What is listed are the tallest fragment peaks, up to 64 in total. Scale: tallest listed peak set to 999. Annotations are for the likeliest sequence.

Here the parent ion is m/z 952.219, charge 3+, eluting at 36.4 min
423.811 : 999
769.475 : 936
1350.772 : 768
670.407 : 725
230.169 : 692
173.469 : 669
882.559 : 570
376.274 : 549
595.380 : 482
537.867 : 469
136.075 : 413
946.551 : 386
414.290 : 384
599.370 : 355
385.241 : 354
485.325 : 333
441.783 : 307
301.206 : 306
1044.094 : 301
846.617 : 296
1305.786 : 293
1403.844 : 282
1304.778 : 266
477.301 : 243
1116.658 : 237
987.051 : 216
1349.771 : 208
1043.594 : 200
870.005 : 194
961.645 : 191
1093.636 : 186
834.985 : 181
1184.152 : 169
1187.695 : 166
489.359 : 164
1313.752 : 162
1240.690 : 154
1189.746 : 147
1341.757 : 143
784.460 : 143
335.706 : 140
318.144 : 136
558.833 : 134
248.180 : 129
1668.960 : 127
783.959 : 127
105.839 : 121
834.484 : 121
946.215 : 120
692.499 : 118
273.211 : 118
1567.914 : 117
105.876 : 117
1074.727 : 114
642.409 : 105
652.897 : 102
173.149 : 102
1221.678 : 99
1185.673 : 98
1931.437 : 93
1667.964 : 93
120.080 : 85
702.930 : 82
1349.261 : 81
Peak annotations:
136.075 Imm-Y
230.169 cleaved tag
273.211 a1
301.206 b1
376.274 y1
414.290 b2
423.811 y3^2
485.325 b3
489.359 y2
537.867 y5^2
595.380 y6^2
599.370 b4
642.409 a5
652.897 y7^2
670.407 b5
769.475 b6
783.959 y9^2
784.460 y9^2 M+1
834.484 y10^2
834.985 y10^2 M+1
846.617 y3
870.005 y11^2
882.559 b7
946.215 parent-18^3
946.551 parent-17^3
961.645 y4
987.051 y13^2
1043.594 y14^2
1044.094 y14^2 M+1
1074.727 y5
1116.658 b9
1185.673 y17^2
1187.695 b10
1189.746 y6
1304.778 y7
1305.786 y7 M+1
1403.844 y8
1667.964 y10
1668.960 y10 M+1
First choice: [+229.1629]-ALANAVLAYATYVDDLDK[+229.1629]LK[+229.1629]
Certainty: 99%
Theoretical neutral mass: 2853.6460 Da
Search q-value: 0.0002
Taxon: Chaetomium thermophilum
Measured neutral mass: 2853.635 Da
Stretches of unproven order: A8-Y9

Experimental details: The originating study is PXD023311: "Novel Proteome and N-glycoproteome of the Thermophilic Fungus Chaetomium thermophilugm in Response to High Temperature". Organism of origin: Thermochaetoides thermophila. Conditions of this sample: strain: CGMCC 3.17990; material: mycelium; medium: CCM medium; time: 3 days growth; temperature: 30, 50 and 55 °C mixed in one TMT set; fraction: 10. The proteins underwent trypsin digestion. Spectra from Q Exactive Plus, fragmentation method HCD.